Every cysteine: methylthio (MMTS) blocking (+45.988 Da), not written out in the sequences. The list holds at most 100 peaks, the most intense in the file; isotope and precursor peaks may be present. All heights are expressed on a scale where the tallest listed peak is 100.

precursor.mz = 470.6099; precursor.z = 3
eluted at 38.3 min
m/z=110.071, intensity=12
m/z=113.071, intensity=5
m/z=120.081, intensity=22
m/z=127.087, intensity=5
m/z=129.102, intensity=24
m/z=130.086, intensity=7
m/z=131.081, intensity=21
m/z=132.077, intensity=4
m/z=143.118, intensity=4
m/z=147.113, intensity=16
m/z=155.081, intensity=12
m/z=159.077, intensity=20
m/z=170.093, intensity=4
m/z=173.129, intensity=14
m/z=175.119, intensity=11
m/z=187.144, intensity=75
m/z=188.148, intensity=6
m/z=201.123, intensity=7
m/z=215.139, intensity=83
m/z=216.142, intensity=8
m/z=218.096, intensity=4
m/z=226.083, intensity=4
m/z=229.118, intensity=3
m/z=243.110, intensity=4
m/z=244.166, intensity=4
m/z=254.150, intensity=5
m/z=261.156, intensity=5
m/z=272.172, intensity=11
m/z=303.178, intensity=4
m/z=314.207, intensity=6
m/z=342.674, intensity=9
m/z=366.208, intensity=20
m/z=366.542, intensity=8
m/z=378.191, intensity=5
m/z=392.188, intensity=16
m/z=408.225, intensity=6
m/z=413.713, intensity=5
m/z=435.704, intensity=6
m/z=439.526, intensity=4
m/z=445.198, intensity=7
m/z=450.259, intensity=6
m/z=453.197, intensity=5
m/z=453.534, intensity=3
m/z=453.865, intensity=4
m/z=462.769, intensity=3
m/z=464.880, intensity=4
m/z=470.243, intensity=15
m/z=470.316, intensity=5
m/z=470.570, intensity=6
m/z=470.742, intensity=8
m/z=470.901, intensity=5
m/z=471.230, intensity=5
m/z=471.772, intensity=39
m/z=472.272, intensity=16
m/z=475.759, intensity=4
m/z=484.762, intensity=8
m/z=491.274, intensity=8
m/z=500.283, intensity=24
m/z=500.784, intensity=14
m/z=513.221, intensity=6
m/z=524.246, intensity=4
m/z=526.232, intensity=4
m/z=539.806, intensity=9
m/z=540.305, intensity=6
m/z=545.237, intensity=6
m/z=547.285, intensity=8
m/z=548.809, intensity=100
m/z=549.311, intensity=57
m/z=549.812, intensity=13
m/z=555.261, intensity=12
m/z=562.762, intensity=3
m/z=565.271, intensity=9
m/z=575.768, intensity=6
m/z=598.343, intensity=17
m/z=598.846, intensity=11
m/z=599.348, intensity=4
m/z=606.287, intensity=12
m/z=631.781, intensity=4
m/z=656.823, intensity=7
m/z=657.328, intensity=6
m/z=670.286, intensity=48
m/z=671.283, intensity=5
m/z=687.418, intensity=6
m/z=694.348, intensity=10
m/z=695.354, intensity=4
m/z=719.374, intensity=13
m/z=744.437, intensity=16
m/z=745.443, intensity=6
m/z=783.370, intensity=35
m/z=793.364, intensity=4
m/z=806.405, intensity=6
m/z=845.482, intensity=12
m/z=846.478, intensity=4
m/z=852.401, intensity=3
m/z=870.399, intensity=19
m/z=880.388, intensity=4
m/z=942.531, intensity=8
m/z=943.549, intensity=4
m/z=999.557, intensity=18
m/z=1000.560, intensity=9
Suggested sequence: TLVPGPTGSSRPLK
P(correct): 99%
Modifications: none
Elemental formula: C62H108N18O19
Theoretical neutral mass: 1408.8038 Da
Protein: Peptidyl-prolyl cis-trans isomerase FKBP8 (Fkbp8, Q3B7U9)
Position in protein: 96-109
Protein's organism: Rattus norvegicus
Peak annotations: 129.102 -> y_1-H2O, 130.086 -> y_1-NH3, 147.113 -> y_1, 187.144 -> a_2, 188.148 -> a_2 isotope, 215.139 -> b_2, 216.142 -> b_2 isotope, 254.150 -> internal VPG, 314.207 -> b_3, 366.208 -> y_11+++, 366.542 -> y_11+++ isotope, 462.769 -> y_9-H2O++, 491.274 -> y_10-H2O++, 500.283 -> y_10++, 500.784 -> y_10++ isotope, 539.806 -> y_11-H2O++, 540.305 -> y_11-H2O++ isotope, 548.809 -> y_11++, 549.311 -> y_11++ isotope, 549.812 -> y_11++ 2nd isotope, 598.343 -> y_12++, 598.846 -> y_12++ isotope, 599.348 -> y_12++ 2nd isotope, 687.418 -> y_6, 744.437 -> y_7, 745.443 -> y_7 isotope, 845.482 -> y_8, 942.531 -> y_9, 999.557 -> y_10, 1000.560 -> y_10 isotope
Further peaks fit a co-eluting peptide: ASLDM[+15.9949]FNK, 2+, precursor 471.22. Ions: 159.077 -> b_2, 261.156 -> y_2, 408.225 -> y_3, 555.261 -> y_4, 670.286 -> y_5, 783.370 -> y_6, 870.399 -> y_7

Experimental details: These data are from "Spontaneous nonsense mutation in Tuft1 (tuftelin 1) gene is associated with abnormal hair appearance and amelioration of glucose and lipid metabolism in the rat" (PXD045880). The sample comes from Rattus norvegicus. The sample: strain: BXH6 recombinant inbred; material: liver; genotype: wild type. Proteins were subjected to digestion with trypsin. The instrument was Orbitrap Exploris 480, and the fragmentation method was HCD.